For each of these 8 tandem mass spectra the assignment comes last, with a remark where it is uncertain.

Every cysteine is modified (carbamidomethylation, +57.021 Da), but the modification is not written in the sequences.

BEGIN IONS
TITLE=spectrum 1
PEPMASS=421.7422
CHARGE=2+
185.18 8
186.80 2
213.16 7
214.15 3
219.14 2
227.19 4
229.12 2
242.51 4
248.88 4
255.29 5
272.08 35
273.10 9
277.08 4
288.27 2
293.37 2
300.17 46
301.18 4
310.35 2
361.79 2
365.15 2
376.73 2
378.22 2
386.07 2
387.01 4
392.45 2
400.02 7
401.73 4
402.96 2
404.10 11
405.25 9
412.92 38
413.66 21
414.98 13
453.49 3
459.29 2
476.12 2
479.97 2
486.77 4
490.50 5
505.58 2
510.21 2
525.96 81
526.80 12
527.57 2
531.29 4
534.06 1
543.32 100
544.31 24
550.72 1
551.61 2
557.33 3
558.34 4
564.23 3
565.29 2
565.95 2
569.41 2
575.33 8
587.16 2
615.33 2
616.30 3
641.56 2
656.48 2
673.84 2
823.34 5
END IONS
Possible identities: not identified

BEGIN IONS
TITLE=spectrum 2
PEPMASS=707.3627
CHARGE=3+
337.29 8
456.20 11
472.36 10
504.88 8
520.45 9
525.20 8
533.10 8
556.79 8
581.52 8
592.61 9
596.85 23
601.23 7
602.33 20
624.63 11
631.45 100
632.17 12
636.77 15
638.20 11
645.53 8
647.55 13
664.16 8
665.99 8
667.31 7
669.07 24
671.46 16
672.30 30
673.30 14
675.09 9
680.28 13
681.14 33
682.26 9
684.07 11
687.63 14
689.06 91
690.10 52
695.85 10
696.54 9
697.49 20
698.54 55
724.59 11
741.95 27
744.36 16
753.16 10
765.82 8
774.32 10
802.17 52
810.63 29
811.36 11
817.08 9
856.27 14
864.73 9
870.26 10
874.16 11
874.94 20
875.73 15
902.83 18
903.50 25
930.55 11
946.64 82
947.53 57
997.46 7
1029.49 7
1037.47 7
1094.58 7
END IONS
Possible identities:
  DISGGAHPLADREEVLAQNK - 98%
Precursor error: +0.2 ppm
Peaks accounted for:
* 601.23 = y10++
* 631.45 = y18+++
* 636.77 = y11++
* 638.20 = b7
* 672.30 = y6
* 673.30 = y6 13C
* 741.95 = y13++
* 774.32 = b15++
* 810.63 = y14++
* 874.94 = y16++
* 902.83 = y17++
* 930.55 = y8 or b18++
* 946.64 = y18++

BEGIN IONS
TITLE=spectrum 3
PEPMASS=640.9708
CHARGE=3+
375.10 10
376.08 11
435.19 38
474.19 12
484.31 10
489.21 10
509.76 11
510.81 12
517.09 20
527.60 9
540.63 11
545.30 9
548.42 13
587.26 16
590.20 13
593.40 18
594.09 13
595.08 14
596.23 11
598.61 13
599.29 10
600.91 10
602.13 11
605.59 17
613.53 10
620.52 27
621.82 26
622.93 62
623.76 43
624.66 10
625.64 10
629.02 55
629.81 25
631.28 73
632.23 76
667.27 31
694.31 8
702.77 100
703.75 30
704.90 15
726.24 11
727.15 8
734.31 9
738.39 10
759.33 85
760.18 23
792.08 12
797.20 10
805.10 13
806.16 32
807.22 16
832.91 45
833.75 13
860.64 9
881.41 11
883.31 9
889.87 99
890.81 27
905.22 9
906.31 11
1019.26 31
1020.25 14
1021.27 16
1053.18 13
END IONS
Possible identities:
  AANFIAYDSSFSEDQKK - 98%
Precursor error: +0.2 ppm
Peaks accounted for:
* 629.02 = b12-H2O++
* 667.27 = y11++
* 702.77 = y12++ or b13++
* 734.31 = y6
* 759.33 = y13++
* 832.91 = y14++
* 881.41 = y7
* 889.87 = y15++

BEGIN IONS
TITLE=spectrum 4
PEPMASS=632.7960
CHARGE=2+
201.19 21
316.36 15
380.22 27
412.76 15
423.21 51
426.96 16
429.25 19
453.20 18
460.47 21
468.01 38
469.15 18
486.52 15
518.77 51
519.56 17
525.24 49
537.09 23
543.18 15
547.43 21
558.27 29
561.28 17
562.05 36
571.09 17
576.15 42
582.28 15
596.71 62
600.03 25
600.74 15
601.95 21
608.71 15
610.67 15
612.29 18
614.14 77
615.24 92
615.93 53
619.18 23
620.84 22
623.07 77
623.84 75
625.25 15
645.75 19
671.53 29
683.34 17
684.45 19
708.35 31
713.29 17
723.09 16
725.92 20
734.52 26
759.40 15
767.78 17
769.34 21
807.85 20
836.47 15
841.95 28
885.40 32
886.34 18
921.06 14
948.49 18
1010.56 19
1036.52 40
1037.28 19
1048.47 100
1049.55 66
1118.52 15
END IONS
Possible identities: unassigned

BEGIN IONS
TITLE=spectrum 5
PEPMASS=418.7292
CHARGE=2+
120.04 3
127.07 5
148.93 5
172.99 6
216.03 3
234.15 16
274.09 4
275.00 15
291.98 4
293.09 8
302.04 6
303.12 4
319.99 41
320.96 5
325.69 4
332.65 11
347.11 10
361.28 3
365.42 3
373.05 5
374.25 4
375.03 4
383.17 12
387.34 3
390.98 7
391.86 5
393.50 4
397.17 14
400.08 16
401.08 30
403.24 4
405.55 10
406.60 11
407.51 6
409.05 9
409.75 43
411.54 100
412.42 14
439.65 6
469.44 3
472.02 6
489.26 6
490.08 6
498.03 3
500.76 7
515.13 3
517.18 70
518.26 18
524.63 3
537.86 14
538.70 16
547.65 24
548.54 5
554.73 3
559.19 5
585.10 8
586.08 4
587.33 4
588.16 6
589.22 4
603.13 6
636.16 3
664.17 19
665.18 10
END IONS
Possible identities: unassigned

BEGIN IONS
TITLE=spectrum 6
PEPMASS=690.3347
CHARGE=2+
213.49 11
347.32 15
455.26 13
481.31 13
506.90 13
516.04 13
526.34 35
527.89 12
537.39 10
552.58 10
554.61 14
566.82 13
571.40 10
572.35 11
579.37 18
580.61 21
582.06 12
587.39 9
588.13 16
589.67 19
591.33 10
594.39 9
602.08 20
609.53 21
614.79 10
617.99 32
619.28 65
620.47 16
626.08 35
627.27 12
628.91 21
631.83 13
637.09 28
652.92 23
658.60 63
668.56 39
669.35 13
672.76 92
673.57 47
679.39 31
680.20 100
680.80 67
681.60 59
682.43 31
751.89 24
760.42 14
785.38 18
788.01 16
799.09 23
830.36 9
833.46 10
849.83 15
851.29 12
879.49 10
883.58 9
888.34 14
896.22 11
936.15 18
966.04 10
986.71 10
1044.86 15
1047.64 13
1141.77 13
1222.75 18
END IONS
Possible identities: not identified

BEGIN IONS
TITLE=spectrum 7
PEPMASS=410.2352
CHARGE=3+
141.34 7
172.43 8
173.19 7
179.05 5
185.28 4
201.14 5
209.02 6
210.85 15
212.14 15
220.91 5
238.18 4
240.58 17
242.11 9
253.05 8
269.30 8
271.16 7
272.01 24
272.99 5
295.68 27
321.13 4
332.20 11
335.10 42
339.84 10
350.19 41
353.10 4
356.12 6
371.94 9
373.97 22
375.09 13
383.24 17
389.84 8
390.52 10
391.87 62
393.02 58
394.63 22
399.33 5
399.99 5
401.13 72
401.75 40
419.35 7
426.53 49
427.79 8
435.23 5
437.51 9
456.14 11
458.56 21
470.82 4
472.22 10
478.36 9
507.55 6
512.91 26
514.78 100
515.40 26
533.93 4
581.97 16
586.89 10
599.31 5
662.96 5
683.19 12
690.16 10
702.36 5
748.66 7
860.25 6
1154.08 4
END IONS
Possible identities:
  SPSPIRYRPR - 35%
  something unlisted - 65%
Peaks accounted for:
* 242.11 = b5++
* 272.01 = b3 or y2
* 401.13 = b7++

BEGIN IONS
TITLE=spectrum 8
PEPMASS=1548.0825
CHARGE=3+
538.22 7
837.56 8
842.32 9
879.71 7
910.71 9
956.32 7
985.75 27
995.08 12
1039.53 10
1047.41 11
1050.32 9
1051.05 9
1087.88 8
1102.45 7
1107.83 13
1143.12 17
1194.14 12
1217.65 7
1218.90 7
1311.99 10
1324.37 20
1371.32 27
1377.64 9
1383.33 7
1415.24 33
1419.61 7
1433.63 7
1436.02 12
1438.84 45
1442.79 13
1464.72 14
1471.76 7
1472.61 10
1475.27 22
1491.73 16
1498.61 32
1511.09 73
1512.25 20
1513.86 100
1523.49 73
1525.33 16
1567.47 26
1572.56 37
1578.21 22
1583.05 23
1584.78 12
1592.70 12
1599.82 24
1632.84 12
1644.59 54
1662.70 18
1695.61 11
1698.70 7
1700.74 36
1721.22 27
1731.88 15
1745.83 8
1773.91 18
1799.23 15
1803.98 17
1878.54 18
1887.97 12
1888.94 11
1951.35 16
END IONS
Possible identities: none found

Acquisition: The sample derives from Ceratopteris richardii. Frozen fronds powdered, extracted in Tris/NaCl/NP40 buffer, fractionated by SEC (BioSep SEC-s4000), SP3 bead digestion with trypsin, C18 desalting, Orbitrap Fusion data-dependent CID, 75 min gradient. enzyme=trypsin. Instrument used: Orbitrap Fusion. Fragments were measured at unit resolution, so match them within 0.5 m/z.